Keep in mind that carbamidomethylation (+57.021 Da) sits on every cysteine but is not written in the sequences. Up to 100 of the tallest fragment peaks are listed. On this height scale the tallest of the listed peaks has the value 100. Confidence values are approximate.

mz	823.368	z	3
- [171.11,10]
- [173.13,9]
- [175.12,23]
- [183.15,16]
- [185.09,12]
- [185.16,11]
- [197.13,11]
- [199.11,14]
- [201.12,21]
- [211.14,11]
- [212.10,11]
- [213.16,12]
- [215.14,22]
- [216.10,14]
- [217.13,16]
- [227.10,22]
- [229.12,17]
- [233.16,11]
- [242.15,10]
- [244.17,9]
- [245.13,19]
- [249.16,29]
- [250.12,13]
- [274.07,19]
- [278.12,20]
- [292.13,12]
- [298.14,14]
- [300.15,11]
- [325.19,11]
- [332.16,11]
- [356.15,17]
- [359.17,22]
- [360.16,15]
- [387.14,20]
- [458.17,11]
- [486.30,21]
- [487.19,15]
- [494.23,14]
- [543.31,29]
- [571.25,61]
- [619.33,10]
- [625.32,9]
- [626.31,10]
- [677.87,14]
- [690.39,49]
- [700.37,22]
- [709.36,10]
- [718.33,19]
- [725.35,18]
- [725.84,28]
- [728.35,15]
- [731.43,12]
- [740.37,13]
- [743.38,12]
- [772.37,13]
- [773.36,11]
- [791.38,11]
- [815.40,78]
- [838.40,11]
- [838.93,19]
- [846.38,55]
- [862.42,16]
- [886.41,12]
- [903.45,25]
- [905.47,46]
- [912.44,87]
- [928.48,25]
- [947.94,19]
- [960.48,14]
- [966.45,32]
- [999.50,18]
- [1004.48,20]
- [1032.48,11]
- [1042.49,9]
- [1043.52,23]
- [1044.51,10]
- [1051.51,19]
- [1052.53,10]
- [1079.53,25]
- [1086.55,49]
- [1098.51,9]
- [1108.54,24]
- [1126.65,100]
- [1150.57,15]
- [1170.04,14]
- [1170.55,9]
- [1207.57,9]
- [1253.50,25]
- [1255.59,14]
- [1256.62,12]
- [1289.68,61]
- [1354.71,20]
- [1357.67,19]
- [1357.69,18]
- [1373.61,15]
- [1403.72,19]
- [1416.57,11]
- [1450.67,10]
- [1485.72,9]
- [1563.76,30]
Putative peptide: [Carbamyl]-DDIEDEHLQDYFSQFGPIEK (35%)
Precursor neutral mass: 2467.082 Da
Peak identities: {"690.39": "y6", "905.47": "y8", "543.31": "y5", "1253.50": "b10", "486.30": "y4", "274.07": "b2", "1416.57": "b11", "1032.48": "y17-18(2+)", "1052.53": "y9"}

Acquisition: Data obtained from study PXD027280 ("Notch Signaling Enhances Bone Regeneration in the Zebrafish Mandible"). organism=Danio rerio. Sample details: material: regenerating mandible tissue. Digestion was done with trypsin. Spectrometer: Q Exactive HF. Note that fragments of known charge are reported as if singly charged.